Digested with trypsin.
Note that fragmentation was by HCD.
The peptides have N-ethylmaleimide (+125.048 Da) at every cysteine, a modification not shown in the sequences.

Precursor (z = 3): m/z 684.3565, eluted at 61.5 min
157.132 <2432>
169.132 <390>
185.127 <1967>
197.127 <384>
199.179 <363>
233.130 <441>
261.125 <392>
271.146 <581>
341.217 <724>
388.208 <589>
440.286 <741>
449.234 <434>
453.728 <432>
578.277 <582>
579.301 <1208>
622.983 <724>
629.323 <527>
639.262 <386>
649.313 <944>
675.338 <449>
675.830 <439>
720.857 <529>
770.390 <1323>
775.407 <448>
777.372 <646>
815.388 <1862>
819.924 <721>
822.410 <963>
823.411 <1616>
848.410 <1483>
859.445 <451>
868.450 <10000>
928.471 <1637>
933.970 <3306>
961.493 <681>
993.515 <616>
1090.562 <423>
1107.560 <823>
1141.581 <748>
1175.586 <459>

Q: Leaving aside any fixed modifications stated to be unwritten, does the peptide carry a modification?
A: Yes. Modification entry: deamidation on Q16.

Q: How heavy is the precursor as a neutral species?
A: (m/z − 1.00728) × 3 = 2050.048 Da.

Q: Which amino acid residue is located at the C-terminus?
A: It is lysine (K).

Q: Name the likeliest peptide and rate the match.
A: AIMPVVAGHDVIAQAQ(+0.98)SGTGK - 98%

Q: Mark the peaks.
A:
* 868.45 = y18(2+)
* 933.97 = y19(2+)
* 157.13 = a2
* 185.13 = b2
* 848.41 = y9
* 770.39 = y16(2+)
* 579.30 = y18(3+)
* 649.31 = y7
* 622.98 = y19(3+)
* 819.92 = y17(2+)
* 961.49 = y10
* 777.37 = y8
* 578.28 = y6
* 720.86 = y15(2+)
* 1175.59 = y12
* 859.45 = y18-H2O(2+)
* 449.23 = y5
* 1090.56 = b11
* 169.13 = int PV-CO
* 197.13 = int PV